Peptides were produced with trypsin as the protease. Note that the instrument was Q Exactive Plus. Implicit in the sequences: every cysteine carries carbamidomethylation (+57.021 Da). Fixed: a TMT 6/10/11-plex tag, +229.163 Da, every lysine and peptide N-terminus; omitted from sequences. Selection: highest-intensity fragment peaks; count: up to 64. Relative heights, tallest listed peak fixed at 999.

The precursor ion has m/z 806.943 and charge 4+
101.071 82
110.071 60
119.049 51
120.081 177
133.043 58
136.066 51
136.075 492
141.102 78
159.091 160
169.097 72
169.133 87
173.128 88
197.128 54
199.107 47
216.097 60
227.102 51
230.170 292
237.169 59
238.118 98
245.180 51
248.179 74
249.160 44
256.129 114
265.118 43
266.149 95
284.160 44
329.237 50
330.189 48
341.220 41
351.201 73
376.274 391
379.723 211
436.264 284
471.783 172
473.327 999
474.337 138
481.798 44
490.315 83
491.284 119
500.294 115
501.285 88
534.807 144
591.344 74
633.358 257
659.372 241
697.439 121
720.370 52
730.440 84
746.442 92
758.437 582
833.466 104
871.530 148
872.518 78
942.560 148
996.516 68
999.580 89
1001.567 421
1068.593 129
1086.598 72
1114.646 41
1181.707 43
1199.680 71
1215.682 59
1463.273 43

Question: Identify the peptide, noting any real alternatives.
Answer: NFPAVLAGSLYTMSSQLTLPASLCPK
Reliability: very strong

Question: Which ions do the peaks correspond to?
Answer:
101.071: imm(Q)
120.081: imm(F)
133.043: imm(C(cam))
136.075: imm(Y)
141.102: int PA-CO
169.097: int PA
216.097: int SQ
230.170: cleaved tag
237.169: y2++
238.118: int PAS-H2O
256.129: int PAS
265.118: int YT
341.220: int VLAG
376.274: y1
473.327: y2
491.284: b2
501.285: y7++
633.358: y3
659.372: b4
730.440: a5
746.442: y4
758.437: b5
833.466: y5
871.530: b6
942.560: b7
999.580: b8
1001.567: y7
1068.593: b9-H2O
1086.598: b9
1114.646: y8
1215.682: y9

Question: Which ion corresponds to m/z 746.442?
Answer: The signal at m/z 746.442 corresponds to y4, namely the last 4 residues (LCPK), charge 1+.

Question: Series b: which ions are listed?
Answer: b2, b4, b5, b6, b7, b8 and b9.

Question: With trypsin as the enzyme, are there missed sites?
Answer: No site was missed.

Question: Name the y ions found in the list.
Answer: y1, y2, y3, y4, y5, y7, y8 and y9.